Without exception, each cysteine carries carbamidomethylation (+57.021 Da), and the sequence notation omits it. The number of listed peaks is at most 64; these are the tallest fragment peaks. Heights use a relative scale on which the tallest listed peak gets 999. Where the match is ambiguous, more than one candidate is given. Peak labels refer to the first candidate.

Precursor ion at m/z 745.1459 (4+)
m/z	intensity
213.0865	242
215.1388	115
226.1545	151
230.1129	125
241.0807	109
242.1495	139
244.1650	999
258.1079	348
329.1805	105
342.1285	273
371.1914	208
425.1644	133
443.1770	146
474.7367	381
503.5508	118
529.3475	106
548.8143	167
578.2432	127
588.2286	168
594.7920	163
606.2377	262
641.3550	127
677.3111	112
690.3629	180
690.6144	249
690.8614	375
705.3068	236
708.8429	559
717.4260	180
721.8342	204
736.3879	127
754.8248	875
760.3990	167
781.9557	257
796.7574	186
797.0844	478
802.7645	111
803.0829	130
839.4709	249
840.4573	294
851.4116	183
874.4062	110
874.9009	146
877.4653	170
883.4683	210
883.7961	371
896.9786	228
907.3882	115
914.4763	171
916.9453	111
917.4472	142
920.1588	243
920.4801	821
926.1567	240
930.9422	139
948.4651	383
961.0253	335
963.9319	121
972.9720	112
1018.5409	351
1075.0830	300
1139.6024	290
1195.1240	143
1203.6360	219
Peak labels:
329.1805  b3+
371.1914  IQE internal
529.3475  y5+
641.3550  y6-NH3+
717.4260  y12++
781.9557  y13++
802.7645  y20+++
839.4709  y14++
840.4573  y21+++
883.4683  y22+++
883.7961  y22+++ iso1
896.9786  y15++
926.1567  y23+++
961.0253  y16++
1018.5409  y17++
1075.0830  y18++
1139.6024  y19++
1195.1240  y20-NH3++
1203.6360  y20++
Leading candidate: SIQEIQELDKDDESLRKYKEALLGR selected as M+1 [high, 90%]
Molecular formula: C128H214N36O45
Calculated mass: 2975.5564 Da
Backbone bonds with an ion: 13 of 24
Source protein: Rho GDP-dissociation inhibitor 1 (ARHGDIA, P52565)
Residues: 34-58
Taxon: Homo sapiens
Measured neutral mass: 2976.554 Da (M+1 peak)

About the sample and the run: The sample was prepared from Homo sapiens. The sample: clinical group: rheumatoid arthritis; material: CD8+ T cells; method: LC-MS/MS Q Exactive. Proteins were cut into peptides with trypsin. Spectra were acquired by HCD fragmentation.